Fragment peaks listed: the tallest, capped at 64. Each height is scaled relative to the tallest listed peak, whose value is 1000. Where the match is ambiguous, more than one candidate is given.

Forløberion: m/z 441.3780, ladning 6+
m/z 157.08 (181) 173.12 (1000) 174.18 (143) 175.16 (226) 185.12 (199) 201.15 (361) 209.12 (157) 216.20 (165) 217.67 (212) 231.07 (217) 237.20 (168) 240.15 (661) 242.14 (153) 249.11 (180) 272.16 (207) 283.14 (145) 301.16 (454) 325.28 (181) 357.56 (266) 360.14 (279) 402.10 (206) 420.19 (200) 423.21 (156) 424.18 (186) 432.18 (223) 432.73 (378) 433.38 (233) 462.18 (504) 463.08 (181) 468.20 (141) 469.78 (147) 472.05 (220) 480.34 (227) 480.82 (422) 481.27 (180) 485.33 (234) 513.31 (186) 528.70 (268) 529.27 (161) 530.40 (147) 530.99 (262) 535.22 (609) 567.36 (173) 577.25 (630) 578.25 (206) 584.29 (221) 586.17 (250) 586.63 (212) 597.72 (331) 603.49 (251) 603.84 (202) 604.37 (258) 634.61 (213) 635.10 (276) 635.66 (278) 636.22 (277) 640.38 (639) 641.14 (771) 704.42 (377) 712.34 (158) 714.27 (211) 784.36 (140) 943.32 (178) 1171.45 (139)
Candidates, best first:
#1 SKGSFSIQHTYHVDINDHDWTR (prob. 99%)
Calculated monoisotopic mass: 2642.2262 Da | Precursor mass error: -0.7 ppm | Explained intensity: 20% | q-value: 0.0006 | Source protein: Semenogelin-2 (SEMG2, Q02383) | Protein positions: 59-80 | Observed mass: 2642.224 Da
Peaks accounted for: y1+ +R at 175.16; y3+ +WT at 462.18; y4+ +D at 577.25; y5+ +H at 714.27; y7+ +ND at 943.32; y9+ +DI at 1171.45; y11++ +HV at 704.42; y14+++ +HTY at 603.84; b2+ +SK at 216.20; b4+ +GS at 360.14; y1-H2O+ at 157.08; y3+ 13C at 463.08; y4+ 13C at 578.25

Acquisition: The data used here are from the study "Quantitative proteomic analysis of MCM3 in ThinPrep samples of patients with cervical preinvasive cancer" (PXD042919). The sample was sourced from Homo sapiens. Recorded for this sample: material: cervical cytology cells (ThinPrep liquid-based sample); method: Orbitrap Fusion Lumos, DDA. Digestion enzyme: trypsin. Fragment m/z values are accurate only to about 0.5.